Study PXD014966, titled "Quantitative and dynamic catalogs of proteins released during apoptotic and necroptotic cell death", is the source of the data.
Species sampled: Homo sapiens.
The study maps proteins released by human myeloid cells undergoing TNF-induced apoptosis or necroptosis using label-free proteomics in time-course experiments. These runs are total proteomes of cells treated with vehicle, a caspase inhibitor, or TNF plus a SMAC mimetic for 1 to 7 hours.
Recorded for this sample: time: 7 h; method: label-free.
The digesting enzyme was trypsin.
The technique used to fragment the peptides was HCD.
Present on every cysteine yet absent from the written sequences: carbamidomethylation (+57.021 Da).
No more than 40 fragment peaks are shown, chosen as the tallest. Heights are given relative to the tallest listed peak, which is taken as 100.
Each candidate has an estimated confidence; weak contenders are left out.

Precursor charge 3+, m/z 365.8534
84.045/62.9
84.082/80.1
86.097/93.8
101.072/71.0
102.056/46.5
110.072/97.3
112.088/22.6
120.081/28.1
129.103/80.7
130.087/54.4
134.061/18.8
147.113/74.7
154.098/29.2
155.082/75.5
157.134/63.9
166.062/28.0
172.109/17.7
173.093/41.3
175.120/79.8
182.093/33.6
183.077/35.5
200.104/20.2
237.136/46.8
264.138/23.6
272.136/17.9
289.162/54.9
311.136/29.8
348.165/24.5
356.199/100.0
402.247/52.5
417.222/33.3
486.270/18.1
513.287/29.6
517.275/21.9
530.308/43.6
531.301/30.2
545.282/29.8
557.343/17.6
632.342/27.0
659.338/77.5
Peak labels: 110.072 immonium H; 129.103 y(1)-H2O; 84.082 immonium K-NH3; 659.338 y(7); 147.113 y(1); 84.045 immonium E-H2O; 130.087 y(1)-NH3; 102.056 immonium E; 173.093 a(2); 183.077 b(2)-H2O
First choice: AEVHPAGDTAK [0.60]; alternatively anything else [0.40]